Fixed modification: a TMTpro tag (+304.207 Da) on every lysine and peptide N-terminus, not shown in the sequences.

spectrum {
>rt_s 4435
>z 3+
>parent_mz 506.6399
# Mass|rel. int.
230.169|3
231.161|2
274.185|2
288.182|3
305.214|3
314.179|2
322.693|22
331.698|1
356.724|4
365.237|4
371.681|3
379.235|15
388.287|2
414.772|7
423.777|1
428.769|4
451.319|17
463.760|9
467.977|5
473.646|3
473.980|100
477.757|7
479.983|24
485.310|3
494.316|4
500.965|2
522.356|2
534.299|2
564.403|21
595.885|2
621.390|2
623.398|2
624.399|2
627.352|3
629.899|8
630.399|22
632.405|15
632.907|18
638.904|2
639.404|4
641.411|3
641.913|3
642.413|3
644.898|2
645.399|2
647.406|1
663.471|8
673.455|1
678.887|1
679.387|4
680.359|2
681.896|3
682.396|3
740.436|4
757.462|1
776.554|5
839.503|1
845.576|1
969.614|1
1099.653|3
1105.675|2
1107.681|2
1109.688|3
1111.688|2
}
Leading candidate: RNS(+79.97)LVLK [0.99]
Mods: phosphorylation on S3 | Molecular formula: C52[13C]14H119N14[15N]4O19P | Explained intensity: 53% | Bond coverage: 6 of 6 | Observed mass: 1516.898 Da
Identified fragments: 231.161 [b1++], 288.182 [b2++], 305.214 [intact tag], 322.693 [b3-H3PO4++], 371.681 [b3++], 379.235 [b4-H3PO4++], 428.769 [b5-H3PO4++], 451.319 [y1], 473.980 [precursor-H3PO4+++], 477.757 [b5++], 485.310 [b6-H3PO4++], 500.965 [precursor-NH3+++], 534.299 [b6++], 564.403 [y2], 663.471 [y3], 757.462 [b4-H3PO4], 776.554 [y4], 845.576 [y5-H3PO4], 969.614 [b6-H3PO4]

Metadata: Sample details: fraction: 1. Protease used: trypsin. Acquired with HCD fragmentation.